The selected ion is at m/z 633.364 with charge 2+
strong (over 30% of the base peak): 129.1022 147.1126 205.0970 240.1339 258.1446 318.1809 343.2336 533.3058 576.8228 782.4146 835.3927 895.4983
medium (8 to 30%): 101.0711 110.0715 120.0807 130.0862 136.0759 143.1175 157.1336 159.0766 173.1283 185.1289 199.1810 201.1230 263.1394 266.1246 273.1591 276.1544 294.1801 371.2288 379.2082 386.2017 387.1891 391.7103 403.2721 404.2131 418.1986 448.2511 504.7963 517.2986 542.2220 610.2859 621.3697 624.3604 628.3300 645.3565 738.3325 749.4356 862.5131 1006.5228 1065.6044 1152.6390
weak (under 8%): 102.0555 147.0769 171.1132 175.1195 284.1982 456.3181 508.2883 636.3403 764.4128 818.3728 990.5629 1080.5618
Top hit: LSGLLHQLQEK
Match confidence: 99%
Chemical formula: C56H96N16O17 | Intensity explained: 65% | From protein: Kinectin (Ktn1, Q61595) | Taxon: Mus musculus | Precursor neutral mass: 1264.713 Da
Ions assigned: 782.4146 [y(6)], 258.1446 [b(3)], 576.8228 [y(10)^2], 240.1339 [b(3)-18], 147.1126 [y(1)], 129.1022 [y(1)-18], 343.2336 [a(4)], 895.4983 [y(7)], 533.3058 [y(9)^2], 371.2288 [b(4)], 645.3565 [y(5)], 173.1283 [a(2)], 130.0862 [y(1)-17], 391.7103 [y(6)^2], 448.2511 [y(7)^2], 201.1230 [b(2)], 110.0715 [immonium H], 517.2986 [y(4)], 276.1544 [y(2)], 749.4356 [b(7)], 624.3604 [prec-18^2], 621.3697 [b(6)], 1065.6044 [y(9)], 628.3300 [y(5)-17], 101.0711 [immonium Q], 379.2082 [int(LHQ)], 1152.6390 [y(10)], 143.1175 [int(GL-28)], 404.2131 [y(3)], 386.2017 [y(3)-18], 862.5131 [b(8)], 266.1246 [int(HQ)], 387.1891 [y(3)-17], 504.7963 [y(8)^2], 990.5629 [b(9)], 284.1982 [int(GLL)], 102.0555 [immonium E], 171.1132 [int(GL)]

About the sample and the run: Biological source: Mus musculus. Sample details: strain: B16F10; material: cells; genotype: stable expression of TurboID-MFN2; extract: streptavidin pull-down of biotinylated proteins. Proteolytic enzyme: trypsin. Which instrument and fragmentation? Q Exactive and HCD.